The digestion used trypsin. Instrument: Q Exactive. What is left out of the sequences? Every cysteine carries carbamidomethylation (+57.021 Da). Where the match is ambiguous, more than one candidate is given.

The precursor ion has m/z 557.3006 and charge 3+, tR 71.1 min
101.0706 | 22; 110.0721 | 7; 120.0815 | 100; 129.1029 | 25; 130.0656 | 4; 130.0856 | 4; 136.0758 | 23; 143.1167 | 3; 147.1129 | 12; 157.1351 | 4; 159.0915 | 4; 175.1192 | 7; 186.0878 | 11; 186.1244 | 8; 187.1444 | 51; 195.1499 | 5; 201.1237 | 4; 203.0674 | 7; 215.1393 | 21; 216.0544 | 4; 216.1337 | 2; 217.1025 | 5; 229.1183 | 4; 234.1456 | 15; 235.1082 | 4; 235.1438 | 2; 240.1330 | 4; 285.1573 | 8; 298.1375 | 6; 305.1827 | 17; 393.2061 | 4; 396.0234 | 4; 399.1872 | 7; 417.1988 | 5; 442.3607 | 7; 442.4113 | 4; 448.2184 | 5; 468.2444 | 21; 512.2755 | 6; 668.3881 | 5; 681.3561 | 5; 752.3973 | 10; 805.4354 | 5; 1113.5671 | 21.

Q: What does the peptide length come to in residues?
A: It contains 15 residues.

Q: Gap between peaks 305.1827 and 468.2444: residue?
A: The gap amounts to 163.0617; the matching residue is tyrosine (Y) at residue mass 163.0633.

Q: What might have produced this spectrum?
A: TLDSLQFLANVYASK
Estimated confidence: confident

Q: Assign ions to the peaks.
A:
101.0706	Q immonium
120.0815	F immonium
129.1029	y1-H2O
130.0856	y1-NH3
136.0758	Y immonium
147.1129	y1
186.0878	internal-AN
187.1444	a2
201.1237	internal-SL
203.0674	internal-DS
215.1393	b2
216.1337	y2-H2O
229.1183	internal-LD
234.1456	y2
235.1082	internal-YA
285.1573	internal-ANV
305.1827	y3
399.1872	b4-H2O
417.1988	b4
448.2184	internal-ANVY
468.2444	y4
512.2755	b5-H2O
681.3561	y6
752.3973	y7